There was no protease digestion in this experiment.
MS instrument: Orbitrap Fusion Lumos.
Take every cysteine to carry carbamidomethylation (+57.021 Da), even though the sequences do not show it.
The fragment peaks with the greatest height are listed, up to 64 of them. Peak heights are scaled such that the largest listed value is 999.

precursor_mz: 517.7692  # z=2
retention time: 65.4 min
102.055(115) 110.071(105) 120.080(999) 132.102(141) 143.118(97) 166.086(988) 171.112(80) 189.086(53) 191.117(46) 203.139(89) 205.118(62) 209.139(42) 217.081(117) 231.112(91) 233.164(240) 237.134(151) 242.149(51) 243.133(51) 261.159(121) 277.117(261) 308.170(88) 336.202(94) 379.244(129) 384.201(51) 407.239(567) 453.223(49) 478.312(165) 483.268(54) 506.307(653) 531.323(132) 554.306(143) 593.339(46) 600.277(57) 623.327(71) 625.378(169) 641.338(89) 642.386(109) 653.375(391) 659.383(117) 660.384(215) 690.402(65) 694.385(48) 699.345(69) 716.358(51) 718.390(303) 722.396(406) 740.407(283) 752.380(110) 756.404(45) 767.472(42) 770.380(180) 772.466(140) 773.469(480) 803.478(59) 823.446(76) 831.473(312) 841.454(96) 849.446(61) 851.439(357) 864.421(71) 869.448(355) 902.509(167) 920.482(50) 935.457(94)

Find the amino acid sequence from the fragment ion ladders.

Precursor (2+) at m/z 517.7692: neutral mass 1033.524 Da.

For the y series, read from the C-terminus and start from water plus a proton (19.018):
y1 166.086: +147.068 = F
y(n) 864.421: +698.335 = a stretch that the mass alone does not identify
y(n) 935.457: +71.036 = A
Final y -> MH+: 99.07 = V

In the b series, reading runs from the N-terminus and begins at a proton (1.007):
b2 171.112: +170.105 = a mass that would fit A + V, or G + L/I
b4 407.239: +236.127 = a mass that would fit H + V
b5 506.307: +99.068 = V
b6 653.375: +147.068 = F
b7 740.407: +87.032 = S
b8 869.448: +129.041 = E
From the last b ion up to MH+ less water: 147.07 = F

What the steps support is VA(236.127 Da)VFSEF; they leave the rest open.

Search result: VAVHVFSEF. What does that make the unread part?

236.127: VH, 236.127 by calculation
Whole peptide: calculated 1033.523 Da, measured 1033.524.

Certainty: very high, 99%
Matched peaks:
102.055	Imm-E
110.071	Imm-H
120.080	Imm-F
143.118	a2
166.086	y1
171.112	b2
189.086	internal-SE-CO
209.139	internal-VH-CO
217.081	internal-SE
237.134	internal-VH
277.117	y2-H2O
308.170	internal-AVH
336.202	internal-VHV
379.244	a4
384.201	internal-HVF
407.239	b4
478.312	a5
483.268	internal-VHVF
506.307	b5
625.378	a6
653.375	b6
722.396	b7-H2O
740.407	b7
841.454	a8
851.439	b8-H2O
864.421	y7
869.448	b8
935.457	y8